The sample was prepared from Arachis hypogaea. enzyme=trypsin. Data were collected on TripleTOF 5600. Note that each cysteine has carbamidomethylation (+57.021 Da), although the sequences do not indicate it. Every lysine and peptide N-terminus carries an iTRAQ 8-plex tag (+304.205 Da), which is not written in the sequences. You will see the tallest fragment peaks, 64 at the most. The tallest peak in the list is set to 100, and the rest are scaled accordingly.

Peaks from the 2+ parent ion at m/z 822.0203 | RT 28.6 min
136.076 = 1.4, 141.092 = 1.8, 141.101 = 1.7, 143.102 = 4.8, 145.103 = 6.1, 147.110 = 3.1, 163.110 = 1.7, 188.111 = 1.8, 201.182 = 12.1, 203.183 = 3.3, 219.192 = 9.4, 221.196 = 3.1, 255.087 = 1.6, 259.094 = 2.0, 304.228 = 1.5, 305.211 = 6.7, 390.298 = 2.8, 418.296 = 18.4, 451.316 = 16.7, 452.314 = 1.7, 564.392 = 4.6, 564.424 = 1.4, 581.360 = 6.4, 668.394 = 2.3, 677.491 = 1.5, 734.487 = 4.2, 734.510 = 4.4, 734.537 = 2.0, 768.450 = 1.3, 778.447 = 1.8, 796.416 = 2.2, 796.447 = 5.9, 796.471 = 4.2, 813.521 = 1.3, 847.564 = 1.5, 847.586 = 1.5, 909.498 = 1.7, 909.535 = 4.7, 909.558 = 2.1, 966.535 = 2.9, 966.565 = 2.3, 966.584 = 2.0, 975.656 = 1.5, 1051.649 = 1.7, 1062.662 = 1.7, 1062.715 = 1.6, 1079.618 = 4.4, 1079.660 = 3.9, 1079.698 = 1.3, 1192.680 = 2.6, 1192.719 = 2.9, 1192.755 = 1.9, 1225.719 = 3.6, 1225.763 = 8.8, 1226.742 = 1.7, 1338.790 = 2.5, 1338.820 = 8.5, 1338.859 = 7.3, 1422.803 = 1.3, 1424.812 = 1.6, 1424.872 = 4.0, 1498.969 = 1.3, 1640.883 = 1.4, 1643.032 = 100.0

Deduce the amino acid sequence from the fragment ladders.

In neutral form, the 2+ precursor at m/z 822.0203 has a mass of 1642.026 Da.

The y series is read from the C-terminus and starts from water plus a proton (19.018):
y1 451.316: +432.298 = K(+304.21)
y2 564.392: +113.076 = L/I
y3 677.491: +113.099 = L/I
y4 734.510: +57.019 = G
y5 847.586: +113.076 = L/I
y6 975.656: +128.070 = Q
y8 1225.763: +250.107 = possibly S + Y (order not shown)
MH+ minus the last y ion: 417.27 = L/I with the terminal +304.21

The b series is read from the N-terminus and starts from a proton (1.007):
b1 418.296: +417.289 = L/I with the terminal +304.21
b2 581.360: +163.064 = Y
b3 668.394: +87.034 = S
b4 796.447: +128.053 = Q
b5 909.535: +113.088 = L/I
b6 966.565: +57.030 = G
b7 1079.660: +113.095 = L/I
Last b -> MH+ - H2O (whole peptide): 545.36 = a gap, left open

Calculated mass 1642.028 Da; matched peptide IYSQIGLIK. Note that the steps do not separate L from I.

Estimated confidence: firm
Peak labels: 136.08 [Y immonium]; 305.21 [whole tag]; 390.30 [a1]; 418.30 [b1]; 451.32 [y1]; 564.39 [y2]; 581.36 [b2]; 668.39 [b3]; 677.49 [y3]; 734.51 [y4]; 778.45 [b4-H2O]; 796.45 [b4]; 813.52 [p-NH3^2+]; 847.59 [y5]; 909.54 [b5]; 966.57 [b6]; 975.66 [y6]; 1051.65 [a7]; 1062.66 [y7]; 1079.66 [b7]; 1192.72 [b8]; 1225.76 [y8]; 1643.03 [p]